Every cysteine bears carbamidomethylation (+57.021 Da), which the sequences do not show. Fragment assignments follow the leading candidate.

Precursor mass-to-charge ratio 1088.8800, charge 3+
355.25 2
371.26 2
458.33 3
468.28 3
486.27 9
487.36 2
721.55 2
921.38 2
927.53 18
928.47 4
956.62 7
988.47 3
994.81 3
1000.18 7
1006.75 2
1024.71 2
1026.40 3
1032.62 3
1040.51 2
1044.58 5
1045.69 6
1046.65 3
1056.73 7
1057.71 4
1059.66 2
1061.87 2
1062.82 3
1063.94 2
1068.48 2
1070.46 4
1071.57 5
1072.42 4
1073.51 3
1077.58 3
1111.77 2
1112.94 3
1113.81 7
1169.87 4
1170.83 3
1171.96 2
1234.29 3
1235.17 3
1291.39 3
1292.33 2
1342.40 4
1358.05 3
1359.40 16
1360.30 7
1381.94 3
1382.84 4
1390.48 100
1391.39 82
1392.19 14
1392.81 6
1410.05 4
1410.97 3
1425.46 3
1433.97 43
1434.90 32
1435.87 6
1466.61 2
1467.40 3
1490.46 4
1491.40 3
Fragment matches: 355.25: y3-H2O+ | 468.28: b5-H2O+ | 486.27: b5+ | 487.36: b5+ M+1 | 927.53: b9+ | 928.47: b9+ M+1 | 1000.18: y16++ | 1040.51: b10+ | 1056.73: y17++ | 1070.46: y8+ | 1169.87: y19++ | 1234.29: y20++ | 1291.39: y21++ | 1390.48: y23++ | 1433.97: y24++ | 1490.46: y25++
Putative peptide: GLDLSPTNELLIDESLIGWKEYEM(+15.99)EVVR (90%)
Mods: oxidation on M24 | Monoisotopic mass: 3263.6272 Da | Intensity explained: 42% | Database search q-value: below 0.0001 | Order taken from the database: G1-D3, P6-T7, D13-K20, E21-R28

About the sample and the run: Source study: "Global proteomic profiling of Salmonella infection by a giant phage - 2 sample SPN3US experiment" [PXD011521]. Peptides were generated by digestion with trypsin. Spectra were acquired on LTQ Orbitrap Velos. Fragments were measured at unit resolution, so match them within 0.5 m/z.